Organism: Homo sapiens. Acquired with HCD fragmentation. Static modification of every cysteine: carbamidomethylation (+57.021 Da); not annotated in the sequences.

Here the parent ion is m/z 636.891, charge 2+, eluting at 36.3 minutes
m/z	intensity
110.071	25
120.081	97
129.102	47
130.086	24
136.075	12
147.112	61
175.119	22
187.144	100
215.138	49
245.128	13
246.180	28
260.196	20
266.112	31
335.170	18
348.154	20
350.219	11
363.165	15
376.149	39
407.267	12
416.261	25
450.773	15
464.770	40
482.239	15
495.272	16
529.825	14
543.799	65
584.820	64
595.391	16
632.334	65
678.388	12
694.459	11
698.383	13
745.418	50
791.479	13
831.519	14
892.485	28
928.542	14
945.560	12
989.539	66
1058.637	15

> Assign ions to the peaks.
{"y1": 147.11, "y2": 246.18, "y5": 595.39, "y6": 694.46, "y7": 831.52, "y7^2": 416.26, "y8": 945.56, "y9": 1058.64, "y9^2": 529.83, "b2": 215.14, "b6": 678.39, "b7": 791.48, "b8": 928.54, "b8^2": 464.77, "y1-H2O": 129.10, "y1-NH3": 130.09, "a2": 187.14, "int HVL": 350.22, "H immonium": 110.07}

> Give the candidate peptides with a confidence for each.
TILNHVLHVVK 99%

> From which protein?
Serine-protein kinase ATM (ATM, Q13315), residues 989 to 999.

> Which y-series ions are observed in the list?
y1, y2, y5, y6, y7, y8 and y9.

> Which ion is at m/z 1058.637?
The peak at m/z 1058.637 is y9: the last 9 residues (LNHVLHVVK), charge 1+.

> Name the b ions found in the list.
b2, b6, b7 and b8.